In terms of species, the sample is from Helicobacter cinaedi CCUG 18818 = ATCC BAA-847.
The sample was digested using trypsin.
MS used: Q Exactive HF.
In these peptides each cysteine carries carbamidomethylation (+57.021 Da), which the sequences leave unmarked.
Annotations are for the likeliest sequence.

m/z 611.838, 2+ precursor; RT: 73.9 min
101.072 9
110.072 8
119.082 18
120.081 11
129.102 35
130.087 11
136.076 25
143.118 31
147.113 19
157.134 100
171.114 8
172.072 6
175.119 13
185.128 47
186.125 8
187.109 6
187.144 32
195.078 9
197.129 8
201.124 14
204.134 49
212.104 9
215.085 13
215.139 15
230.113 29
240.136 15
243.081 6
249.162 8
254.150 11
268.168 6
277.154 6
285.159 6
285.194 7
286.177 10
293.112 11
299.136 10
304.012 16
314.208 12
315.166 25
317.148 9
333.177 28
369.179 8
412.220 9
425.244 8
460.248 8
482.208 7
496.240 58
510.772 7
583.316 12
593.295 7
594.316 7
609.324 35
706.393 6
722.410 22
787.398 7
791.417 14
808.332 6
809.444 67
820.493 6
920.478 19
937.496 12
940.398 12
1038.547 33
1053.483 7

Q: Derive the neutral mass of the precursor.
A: 1221.661 Da, which is the difference m/z − 1.00728 multiplied by 2.

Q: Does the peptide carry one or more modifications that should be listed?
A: No modification to report.

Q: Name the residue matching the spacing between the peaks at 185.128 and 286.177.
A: Gap of 101.049 observed, consistent with residue mass 101.048 for threonine (T).

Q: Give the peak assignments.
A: 101.07 [immonium Q], 129.10 [y1-H2O], 130.09 [y1-NH3], 136.08 [immonium Y], 147.11 [y1], 157.13 [a2], 185.13 [b2], 186.13 [y2-H2O], 187.11 [y2-NH3], 187.14 [internal LT-CO], 197.13 [internal LT-H2O], 201.12 [internal SL], 204.13 [y2], 212.10 [internal TQ-H2O], 215.14 [internal LT], 230.11 [internal TQ], 268.17 [b3-H2O], 277.15 [internal LY], 286.18 [b3], 293.11 [internal YE], 299.14 [internal TQS-H2O], 314.21 [internal SLL], 315.17 [y3-H2O], 317.15 [internal TQS], 333.18 [y3], 460.25 [y8-H2O(2+)], 496.24 [y4], 510.77 [y9-H2O(2+)], 609.32 [y5], 722.41 [y6], 809.44 [y7], 920.48 [y8-NH3], 937.50 [y8], 1038.55 [y9]

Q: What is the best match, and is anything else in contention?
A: ALTQSLLYEGK, 99%

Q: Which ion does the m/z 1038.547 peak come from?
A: m/z 1038.547 is due to y9, that is, the last 9 residues (TQSLLYEGK), charge 1+.

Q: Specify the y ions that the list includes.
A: y1, y2, y3, y4, y5, y6, y7, y8 and y9.

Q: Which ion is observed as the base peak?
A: For m/z 157.134, the assignment is a2: the first 2 residues (AL), charge 1+, minus CO.